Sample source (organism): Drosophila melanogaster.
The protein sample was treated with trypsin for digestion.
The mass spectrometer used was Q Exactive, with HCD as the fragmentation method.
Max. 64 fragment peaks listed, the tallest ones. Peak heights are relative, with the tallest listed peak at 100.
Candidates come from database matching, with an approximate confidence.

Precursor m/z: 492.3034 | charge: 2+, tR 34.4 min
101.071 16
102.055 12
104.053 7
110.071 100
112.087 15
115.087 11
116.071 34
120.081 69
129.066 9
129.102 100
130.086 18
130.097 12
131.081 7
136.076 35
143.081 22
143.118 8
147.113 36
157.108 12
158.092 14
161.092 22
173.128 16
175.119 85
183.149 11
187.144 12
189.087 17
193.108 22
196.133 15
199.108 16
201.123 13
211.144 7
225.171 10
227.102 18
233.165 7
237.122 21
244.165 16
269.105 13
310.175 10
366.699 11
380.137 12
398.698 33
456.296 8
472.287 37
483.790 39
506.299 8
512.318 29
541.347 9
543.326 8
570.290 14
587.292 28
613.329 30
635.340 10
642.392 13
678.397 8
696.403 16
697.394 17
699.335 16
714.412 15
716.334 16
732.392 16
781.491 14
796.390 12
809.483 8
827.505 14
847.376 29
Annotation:
175.119,y1
483.790,parent-NH3++
472.287,y4
512.318,b4
696.403,y6-H2O
714.412,y6
112.087,Imm-R-NH3
158.092,y1-NH3
781.491,a7
157.108,y1-H2O
102.055,Imm-E
809.483,b7
Best hit: RILESLPR (medium, 65%) or RIRFHVR (very low, 25%)
The fragments do not clearly separate these candidates.